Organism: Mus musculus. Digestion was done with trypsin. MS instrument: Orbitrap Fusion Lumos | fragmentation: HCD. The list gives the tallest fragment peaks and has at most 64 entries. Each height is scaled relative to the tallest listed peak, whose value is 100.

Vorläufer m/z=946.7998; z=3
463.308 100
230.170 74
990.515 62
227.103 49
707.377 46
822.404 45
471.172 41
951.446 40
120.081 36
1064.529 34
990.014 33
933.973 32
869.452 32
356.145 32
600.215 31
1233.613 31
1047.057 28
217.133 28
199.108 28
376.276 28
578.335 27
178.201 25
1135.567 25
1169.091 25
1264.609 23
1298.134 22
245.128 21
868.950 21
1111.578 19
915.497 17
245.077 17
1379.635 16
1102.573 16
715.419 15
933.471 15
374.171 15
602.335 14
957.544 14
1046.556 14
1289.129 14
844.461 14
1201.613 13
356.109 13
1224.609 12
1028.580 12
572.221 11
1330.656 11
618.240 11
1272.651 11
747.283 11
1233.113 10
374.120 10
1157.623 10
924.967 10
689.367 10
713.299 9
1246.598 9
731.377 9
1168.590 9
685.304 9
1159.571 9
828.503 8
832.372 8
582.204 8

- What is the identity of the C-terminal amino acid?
  K (lysine).

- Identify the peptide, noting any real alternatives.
  FPEEDEILEK[TMT6plex]DEALEDEDSK[TMT6plex] (prob. 99%)

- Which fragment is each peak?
  120.081 -> Imm-F; 199.108 -> internal PE-CO; 217.133 -> a2; 227.103 -> internal PE; 230.170 -> cleaved tag; 245.077 -> internal ED; 245.128 -> b2; 356.109 -> internal EED-H2O; 356.145 -> internal PEE; 374.120 -> internal EED; 374.171 -> b3; 376.276 -> y1; 463.308 -> y2; 471.172 -> internal PEED; 578.335 -> y3; 600.215 -> internal PEEDE; 602.335 -> internal EK[TMT6plex]D; 618.240 -> b5; 689.367 -> y4-H2O; 707.377 -> y4; 713.299 -> internal PEEDEI; 715.419 -> internal LEK[TMT6plex]D; 731.377 -> internal EK[TMT6plex]DE; 747.283 -> b6; 822.404 -> y5; 868.950 -> y11^2; 869.452 -> y11^2 M+1; 924.967 -> y12-NH3^2; 933.471 -> y12^2; 933.973 -> y12^2 M+1; 951.446 -> y6; 990.014 -> y13^2; 990.515 -> y13^2 M+1; 1046.556 -> y14^2; 1047.057 -> y14^2 M+1; 1064.529 -> y7; 1102.573 -> y15-NH3^2; 1135.567 -> y8; 1168.590 -> y16^2; 1224.609 -> y17-NH3^2; 1233.113 -> y17^2; 1246.598 -> y9-H2O; 1264.609 -> y9; 1289.129 -> y18-NH3^2; 1379.635 -> y10

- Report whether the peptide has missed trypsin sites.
  Missed cleavages: 1; C-terminal to K10.